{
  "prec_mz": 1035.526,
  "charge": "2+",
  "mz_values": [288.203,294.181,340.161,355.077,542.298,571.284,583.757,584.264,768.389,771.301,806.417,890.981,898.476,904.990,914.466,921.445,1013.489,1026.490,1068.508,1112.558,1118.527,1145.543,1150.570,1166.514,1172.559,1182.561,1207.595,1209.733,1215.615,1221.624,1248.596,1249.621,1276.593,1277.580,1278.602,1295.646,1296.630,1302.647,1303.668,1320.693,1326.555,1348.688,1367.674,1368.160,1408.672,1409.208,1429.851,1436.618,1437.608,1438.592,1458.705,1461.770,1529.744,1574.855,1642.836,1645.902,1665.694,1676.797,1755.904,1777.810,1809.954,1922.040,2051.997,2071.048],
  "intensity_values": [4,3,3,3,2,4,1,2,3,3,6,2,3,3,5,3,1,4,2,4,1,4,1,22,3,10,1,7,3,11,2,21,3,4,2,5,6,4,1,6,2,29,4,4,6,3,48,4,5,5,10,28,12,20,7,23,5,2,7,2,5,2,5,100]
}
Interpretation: IEASPMRLPGYSPETFFK, fair, 75%
Annotation:
- 294.181: y2 +FK
- 542.298: y4 +TF
- 768.389: y6 +PE
- 1172.559: y10
- 898.476: b8
- 1215.615: b11 +PGY
- 1302.647: b12 +S

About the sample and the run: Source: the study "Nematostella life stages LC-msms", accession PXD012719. Species of origin: Nematostella vectensis. The digesting enzyme was trypsin. Spectra from Q Exactive. The software merged each recognised isotope cluster into one peak at charge 1.